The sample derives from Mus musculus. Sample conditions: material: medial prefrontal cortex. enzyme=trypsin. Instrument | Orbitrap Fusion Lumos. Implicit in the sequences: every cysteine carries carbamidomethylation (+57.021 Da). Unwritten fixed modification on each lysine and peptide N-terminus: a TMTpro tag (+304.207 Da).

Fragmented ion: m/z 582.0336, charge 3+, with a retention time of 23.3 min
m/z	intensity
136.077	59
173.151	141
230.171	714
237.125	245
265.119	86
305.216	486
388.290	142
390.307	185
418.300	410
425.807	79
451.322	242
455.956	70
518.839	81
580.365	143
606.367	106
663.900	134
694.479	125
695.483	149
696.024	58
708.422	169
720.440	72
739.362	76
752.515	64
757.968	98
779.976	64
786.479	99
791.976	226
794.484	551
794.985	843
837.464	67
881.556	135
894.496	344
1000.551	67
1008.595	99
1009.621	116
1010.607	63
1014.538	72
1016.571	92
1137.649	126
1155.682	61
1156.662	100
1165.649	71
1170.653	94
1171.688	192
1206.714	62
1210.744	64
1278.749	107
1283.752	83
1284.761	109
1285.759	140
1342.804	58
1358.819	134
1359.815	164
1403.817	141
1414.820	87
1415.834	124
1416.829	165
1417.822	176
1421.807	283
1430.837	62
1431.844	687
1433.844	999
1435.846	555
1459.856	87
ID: IKGEQEK (confidence 0.50) or LKGEQEK (confidence 0.50)
Measured neutral mass: 1743.079 Da
Peak annotations (first sequence):
305.22 → tag ion
418.30 → b1
894.50 → y5
451.32 → y1
390.31 → a1
708.42 → y3
580.37 → y2
663.90 → y6(2+)
518.84 → b4(2+)
425.81 → b2(2+)
837.46 → y4